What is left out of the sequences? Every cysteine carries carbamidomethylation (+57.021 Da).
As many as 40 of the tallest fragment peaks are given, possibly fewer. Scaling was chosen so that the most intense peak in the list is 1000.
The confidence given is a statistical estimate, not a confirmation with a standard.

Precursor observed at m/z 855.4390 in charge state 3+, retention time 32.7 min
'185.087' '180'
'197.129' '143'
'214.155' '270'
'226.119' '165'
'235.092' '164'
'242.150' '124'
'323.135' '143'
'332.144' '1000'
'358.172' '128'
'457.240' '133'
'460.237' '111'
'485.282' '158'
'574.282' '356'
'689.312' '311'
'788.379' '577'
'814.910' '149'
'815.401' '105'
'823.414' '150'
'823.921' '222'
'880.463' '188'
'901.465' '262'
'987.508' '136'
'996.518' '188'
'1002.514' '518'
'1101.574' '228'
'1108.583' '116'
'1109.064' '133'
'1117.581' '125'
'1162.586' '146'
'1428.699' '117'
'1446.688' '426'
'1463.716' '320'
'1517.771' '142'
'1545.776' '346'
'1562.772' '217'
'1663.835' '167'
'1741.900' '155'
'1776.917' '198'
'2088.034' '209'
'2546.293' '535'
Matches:
- QLSQKRTGNSSFEVTLVDNKPSE - confident
Elemental formula: C108H178N32O40
Monoisotopic mass: 2563.2878 Da
Precursor mass error: +2.9 ppm
Intensity explained: 75%
Organism: Sordaria macrospora
Precursor neutral mass: 2563.295 Da
Order taken from the database: Q1-L2, S3-Q4, K5-E13, S22-E23
Annotation:
a2	214.155
y2	235.092
b2	242.150
y3	332.144
int DNK	358.172
b4	457.240
y4	460.237
y5	574.282
y6	689.312
y7	788.379
b15-18^2	823.414
b15-17^2	823.921
b16-17^2	880.463
y8	901.465
b18-17^2	987.508
b9-17	996.518
y9	1002.514
y10	1101.574
b20-17^2	1108.583
b13-17	1446.688
b13	1463.716
b14-17	1545.776
b14	1562.772
b15	1663.835
b16	1776.917
b19-17	2088.034

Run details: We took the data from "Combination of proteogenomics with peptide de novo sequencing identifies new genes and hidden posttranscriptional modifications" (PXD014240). The specimen is from Sordaria macrospora. The sample: strain: R19027 (wild type); genotype: wild type; genome: PRJNA391581; material: mycelium; time: 7 days; medium: BMM liquid medium; method: trypsin digestion, pH 8. Proteolysis was carried out with trypsin.